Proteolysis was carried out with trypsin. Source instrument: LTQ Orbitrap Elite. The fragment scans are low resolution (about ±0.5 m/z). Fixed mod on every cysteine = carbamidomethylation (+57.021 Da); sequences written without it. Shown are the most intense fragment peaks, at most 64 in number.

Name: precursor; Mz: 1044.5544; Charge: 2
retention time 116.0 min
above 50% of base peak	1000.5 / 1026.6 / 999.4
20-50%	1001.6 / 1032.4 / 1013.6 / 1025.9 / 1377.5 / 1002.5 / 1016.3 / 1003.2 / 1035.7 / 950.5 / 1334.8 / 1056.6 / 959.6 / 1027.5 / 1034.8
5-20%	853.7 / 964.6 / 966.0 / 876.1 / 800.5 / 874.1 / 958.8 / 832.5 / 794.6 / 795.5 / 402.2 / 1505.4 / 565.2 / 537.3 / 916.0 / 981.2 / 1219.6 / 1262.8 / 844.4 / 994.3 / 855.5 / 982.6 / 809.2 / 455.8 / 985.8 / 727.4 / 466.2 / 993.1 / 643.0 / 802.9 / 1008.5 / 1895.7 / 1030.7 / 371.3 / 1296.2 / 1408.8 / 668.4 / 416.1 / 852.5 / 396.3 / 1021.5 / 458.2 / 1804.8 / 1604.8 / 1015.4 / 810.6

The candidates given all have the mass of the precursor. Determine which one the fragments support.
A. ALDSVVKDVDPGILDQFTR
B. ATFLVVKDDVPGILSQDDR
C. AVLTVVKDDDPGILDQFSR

C, i.e. AVLTVVKDDDPGILDQFSR.

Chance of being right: 99%
Fragment annotation: y4 at 537.3, y9 at 1032.4, y11 at 1262.8, y12 at 1377.5, y13 at 1505.4, y14 at 1604.8, y14++ at 802.9, y15++ at 852.5, y16 at 1804.8, y17++ at 959.6, b10 at 1056.6, y9-NH3 at 1015.4, b5-H2O at 466.2, b6-H2O at 565.2, b8-NH3 at 809.2, a14 at 1408.8, p-H2O++ at 1035.7